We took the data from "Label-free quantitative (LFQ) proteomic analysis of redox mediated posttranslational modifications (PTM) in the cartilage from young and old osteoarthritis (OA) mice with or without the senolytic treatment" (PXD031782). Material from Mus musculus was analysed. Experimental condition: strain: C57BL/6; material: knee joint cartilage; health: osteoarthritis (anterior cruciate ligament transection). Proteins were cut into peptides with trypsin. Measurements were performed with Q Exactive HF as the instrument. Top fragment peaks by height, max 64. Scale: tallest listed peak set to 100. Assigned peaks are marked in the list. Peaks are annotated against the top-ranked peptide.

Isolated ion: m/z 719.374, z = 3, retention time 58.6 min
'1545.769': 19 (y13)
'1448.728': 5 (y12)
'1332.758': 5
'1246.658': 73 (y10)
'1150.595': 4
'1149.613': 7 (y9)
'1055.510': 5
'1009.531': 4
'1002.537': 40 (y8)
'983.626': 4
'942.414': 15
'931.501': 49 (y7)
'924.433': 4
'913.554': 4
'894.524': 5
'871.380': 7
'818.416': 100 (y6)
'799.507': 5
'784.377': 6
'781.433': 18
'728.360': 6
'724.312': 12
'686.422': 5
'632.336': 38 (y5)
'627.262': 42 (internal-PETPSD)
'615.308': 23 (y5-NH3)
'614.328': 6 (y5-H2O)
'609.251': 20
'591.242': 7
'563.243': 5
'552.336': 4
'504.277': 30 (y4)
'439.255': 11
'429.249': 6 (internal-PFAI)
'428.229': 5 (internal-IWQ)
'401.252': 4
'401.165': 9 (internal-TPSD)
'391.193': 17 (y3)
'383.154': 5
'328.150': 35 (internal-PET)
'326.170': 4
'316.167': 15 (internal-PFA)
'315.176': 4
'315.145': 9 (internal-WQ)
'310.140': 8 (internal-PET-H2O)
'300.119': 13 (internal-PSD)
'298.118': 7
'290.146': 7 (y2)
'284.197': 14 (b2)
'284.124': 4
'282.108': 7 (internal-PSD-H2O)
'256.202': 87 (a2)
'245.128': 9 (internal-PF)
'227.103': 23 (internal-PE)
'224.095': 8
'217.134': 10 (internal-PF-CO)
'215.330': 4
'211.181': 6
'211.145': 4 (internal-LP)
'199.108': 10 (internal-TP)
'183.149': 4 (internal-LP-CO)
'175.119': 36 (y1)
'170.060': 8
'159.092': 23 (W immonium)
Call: (cam)-LLPETPSDPFAIWQITDR
Chance of being right: 0.70
Next best: none of these (prob. 0.30)